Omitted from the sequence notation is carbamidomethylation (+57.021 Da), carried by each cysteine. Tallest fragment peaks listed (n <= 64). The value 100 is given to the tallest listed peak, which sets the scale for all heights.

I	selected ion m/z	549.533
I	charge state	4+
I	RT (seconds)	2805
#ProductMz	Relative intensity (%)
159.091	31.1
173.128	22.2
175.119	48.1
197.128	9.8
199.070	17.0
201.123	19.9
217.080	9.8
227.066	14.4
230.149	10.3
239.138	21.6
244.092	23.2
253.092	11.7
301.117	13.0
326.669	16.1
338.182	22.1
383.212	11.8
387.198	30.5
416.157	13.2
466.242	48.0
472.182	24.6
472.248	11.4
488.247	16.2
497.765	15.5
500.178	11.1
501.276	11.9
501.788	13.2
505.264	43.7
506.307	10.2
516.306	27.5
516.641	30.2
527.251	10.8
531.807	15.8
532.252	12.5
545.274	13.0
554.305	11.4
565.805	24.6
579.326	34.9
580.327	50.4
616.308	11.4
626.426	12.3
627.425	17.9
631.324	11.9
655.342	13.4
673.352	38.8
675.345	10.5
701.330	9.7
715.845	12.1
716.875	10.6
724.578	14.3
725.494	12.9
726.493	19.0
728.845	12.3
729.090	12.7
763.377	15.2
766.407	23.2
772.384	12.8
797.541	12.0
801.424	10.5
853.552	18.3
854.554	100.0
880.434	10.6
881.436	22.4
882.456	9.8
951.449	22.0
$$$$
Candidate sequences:
1. GGRPHFLTQLHSTFQTPDR [almost certain, 99%]
Modified residues: none
Chemical formula: C97H147N31O28
Monoisotopic mass: 2194.1032 Da
Intensity explained: 29%
Cleavages seen: 11 of 18
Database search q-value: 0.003
Source protein: Protein kinase C gamma type (Prkcg, P63318)
Residues: 411-429
Organism: Mus musculus
Order not fixed by the main ion series: G1-H5, T8-Q9, S12-T13, P17-D18
Explained peaks: 175.119 = y1 | 326.669 = b6 2+ | 338.182 = int(LHS) | 383.212 = b7 2+ | 387.198 = y3 | 466.242 = int(QLHS) | 488.247 = y4 | 497.765 = b9 2+ | 505.264 = b5 | 545.274 = parent-NH3 4+ | 554.305 = b10 2+ | 616.308 = y5 | 715.845 = y12 2+ | 716.875 = b13 2+ | 763.377 = y6 | 772.384 = y13 2+ | 951.449 = y8

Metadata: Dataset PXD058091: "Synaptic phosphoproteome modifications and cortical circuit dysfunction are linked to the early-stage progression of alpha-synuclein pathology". This one is from Mus musculus. Proteins were proteolysed with trypsin. Mass spectrometer Orbitrap Fusion Lumos, fragmentation HCD.